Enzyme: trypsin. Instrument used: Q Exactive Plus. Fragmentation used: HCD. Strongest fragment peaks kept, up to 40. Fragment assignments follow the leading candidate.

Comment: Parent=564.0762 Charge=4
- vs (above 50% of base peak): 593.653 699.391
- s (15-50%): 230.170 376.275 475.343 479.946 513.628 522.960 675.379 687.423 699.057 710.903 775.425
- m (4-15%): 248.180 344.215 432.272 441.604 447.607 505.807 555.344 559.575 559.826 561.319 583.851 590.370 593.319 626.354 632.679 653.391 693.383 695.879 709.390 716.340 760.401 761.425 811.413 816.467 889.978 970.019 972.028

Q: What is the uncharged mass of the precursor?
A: 2252.276 Da, which is the difference m/z − 1.00728 multiplied by 4.

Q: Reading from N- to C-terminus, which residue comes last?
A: Lysine, K.

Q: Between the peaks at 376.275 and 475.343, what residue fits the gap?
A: The step is 99.068; valine (V) has residue mass 99.068 and matches it.

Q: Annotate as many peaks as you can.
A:
y1: 376.275
y2: 475.343
y3: 590.370
y4: 687.423
y4^2: 344.215
y5: 816.467
y10^2: 695.879
y11^2: 760.401
y12^3: 626.354
b3^2: 432.272
b4^2: 505.807
b5^2: 555.344
b6^2: 583.851
b7^3: 441.604
b8^3: 479.946
b9^3: 522.960
b11^2: 889.978
b11^3: 593.653
b7-NH3^2: 653.391
b8-NH3^2: 710.903
b9-NH3^2: 775.425
prec-H2O^4: 559.575
cleaved tag: 230.170
prec-H2O^4 isotope: 559.826

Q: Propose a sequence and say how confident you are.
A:
1. (tmt)-FK(tmt)EFVGRDEPDVK(tmt), 0.99

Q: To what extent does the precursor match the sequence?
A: -0.7 ppm, based on a calculated m/z of 564.0766.

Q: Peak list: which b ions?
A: b3, b4, b5, b6, b7, b8, b9 and b11.